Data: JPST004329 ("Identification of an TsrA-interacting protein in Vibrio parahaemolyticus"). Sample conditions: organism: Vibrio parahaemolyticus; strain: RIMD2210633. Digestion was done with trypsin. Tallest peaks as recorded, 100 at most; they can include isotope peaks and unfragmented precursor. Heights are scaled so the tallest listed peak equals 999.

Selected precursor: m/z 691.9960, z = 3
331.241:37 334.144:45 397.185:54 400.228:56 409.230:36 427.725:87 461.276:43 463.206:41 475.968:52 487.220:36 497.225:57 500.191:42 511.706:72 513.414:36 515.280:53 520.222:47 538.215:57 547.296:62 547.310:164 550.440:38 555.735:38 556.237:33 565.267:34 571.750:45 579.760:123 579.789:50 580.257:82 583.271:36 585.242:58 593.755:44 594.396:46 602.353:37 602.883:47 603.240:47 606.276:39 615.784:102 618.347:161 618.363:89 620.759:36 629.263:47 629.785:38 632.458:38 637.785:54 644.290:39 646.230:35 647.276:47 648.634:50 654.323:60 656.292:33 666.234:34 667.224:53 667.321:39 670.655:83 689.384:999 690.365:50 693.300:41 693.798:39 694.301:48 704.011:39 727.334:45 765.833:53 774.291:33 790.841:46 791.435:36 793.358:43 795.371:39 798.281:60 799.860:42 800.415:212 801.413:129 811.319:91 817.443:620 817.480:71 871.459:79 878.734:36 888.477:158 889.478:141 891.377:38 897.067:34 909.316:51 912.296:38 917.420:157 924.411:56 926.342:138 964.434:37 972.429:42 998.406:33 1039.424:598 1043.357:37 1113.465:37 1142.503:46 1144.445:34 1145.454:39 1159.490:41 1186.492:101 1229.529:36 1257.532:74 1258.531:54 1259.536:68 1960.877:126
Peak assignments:
689.384: y7
817.443: y8
1039.424: b9
800.415: y8-NH3
547.310: y5
618.347: y6
888.477: y9
889.478: y9 M+1
801.413: y8-NH3 M+1
1960.877: y18
1186.492: b10
871.459: y9-NH3
1257.532: b11
511.706: b9-NH3^2+
1259.536: b11 M+2
585.242: b10-NH3^2+
924.411: b8
397.185: b7^2+
1258.531: b11 M+1
520.222: b9^2+
629.263: b11^2+
727.334: y14^2+
593.755: b10^2+
793.358: b7
972.429: y18-NH3^2+
964.434: b18^2+
409.230: y8^2+
620.759: b11-NH3^2+
Leading candidate: IQNQHGDMDFAQAASELAK
Certainty: 0.99
PTMs: none; Molecular formula: C87H136N26O31S; Theoretical neutral mass: 2072.9586 Da; Bond coverage: 11 of 18; Observed mass: 2072.966 Da